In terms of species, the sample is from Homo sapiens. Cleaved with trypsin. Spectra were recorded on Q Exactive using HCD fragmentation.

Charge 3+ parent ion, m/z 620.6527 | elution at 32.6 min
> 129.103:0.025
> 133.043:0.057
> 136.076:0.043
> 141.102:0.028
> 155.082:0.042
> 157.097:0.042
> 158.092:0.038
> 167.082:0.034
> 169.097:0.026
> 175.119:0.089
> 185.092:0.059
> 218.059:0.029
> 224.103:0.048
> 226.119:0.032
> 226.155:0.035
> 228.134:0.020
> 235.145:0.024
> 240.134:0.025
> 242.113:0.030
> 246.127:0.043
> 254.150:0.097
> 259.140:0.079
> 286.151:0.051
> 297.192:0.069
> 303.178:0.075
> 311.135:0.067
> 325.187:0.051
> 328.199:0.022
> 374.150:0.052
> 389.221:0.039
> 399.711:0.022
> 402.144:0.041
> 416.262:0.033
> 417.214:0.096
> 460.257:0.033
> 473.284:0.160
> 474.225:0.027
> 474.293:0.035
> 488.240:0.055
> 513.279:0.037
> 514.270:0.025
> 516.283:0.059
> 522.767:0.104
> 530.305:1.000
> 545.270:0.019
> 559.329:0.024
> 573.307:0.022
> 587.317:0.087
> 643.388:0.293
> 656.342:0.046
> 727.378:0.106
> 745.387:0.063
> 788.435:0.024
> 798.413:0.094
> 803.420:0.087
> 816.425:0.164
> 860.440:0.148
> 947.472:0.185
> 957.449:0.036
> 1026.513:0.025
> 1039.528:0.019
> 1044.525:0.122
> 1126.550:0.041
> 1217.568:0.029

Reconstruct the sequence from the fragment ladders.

The precursor's neutral mass is 1858.936 Da, given m/z 620.6527 and charge 3+.

y ions in order from the C-terminus, measured from water plus a proton (19.018):
y1 175.119: +156.101 = R
y(n) 303.178: +128.059 = a gap (could be Q, or A + G, in either order)
y(n) 416.262: +113.084 = L/I
y(n) 473.284: +57.022 = G
y(n) 530.305: +57.021 = G
y(n) 643.388: +113.083 = L/I
y(n) 803.420: +160.032 = C(+57.02)
y(n) 860.440: +57.020 = G
y(n) 947.472: +87.032 = S
y(n) 1044.525: +97.053 = P
What remains between the final y ion and the whole peptide (MH+)? 815.42 = a stretch that the mass alone does not identify

b-ion ladder, read starting at the N-terminus, from a single proton (1.007):
b2 169.097: +168.090 = a gap (could be A + P, in either order)
b3 226.119: +57.022 = G
b4 325.187: +99.068 = V
b6 587.317: +262.130 = a gap (could be V + Y, in either order)
b8 745.387: +158.070 = a gap (could be A + S, or G + T, in either order)
b9 816.425: +71.038 = A
b(n) 1217.568: +401.143 = a stretch that the mass alone does not identify

Putting the steps together: (168.090 Da)GV(262.130 Da)(158.070 Da)APSGC(cam)LGGL(128.059 Da)R. This is not a full sequence. L = Leu or Ile.

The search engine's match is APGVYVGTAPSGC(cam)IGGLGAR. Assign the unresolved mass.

AP accounts for the 168.090 gap (calc. 168.090).
YV accounts for the 262.130 gap (calc. 262.132).
GT accounts for the 158.070 gap (calc. 158.069).
GA accounts for the 128.059 gap (calc. 128.059).
Whole peptide: calculated 1858.936 Da, measured 1858.936.

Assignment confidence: 99%
Fragment assignments:
175.119 y1+
303.178 y3+
416.262 y4+
473.284 y5+
530.305 y6+
643.388 y7+
803.420 y8+
860.440 y9+
947.472 y10+
1044.525 y11+
522.767 y11++
169.097 b2+
226.119 b3+
325.187 b4+
587.317 b6+
745.387 b8+
816.425 b9+
1217.568 b13+
158.092 y1-NH3+
286.151 y3-NH3+
513.279 y6-NH3+
1026.513 y11-H2O+
727.378 b8-H2O+
798.413 b9-H2O+
1039.528 b12-H2O+
141.102 a2+
297.192 a4+
788.435 a9+
129.103 GV-CO internal
155.082 PG internal
157.097 GV internal
167.082 PS-H2O internal
185.092 PS internal
218.059 GC(cam) internal
224.103 PSG-H2O internal
228.134 IGG internal
242.113 PSG internal
254.150 PGV internal
402.144 PSGC(cam) internal
417.214 PGVY internal
516.283 PGVYV internal
573.307 PGVYVG internal
133.043 imm(C(cam))
136.076 imm(Y)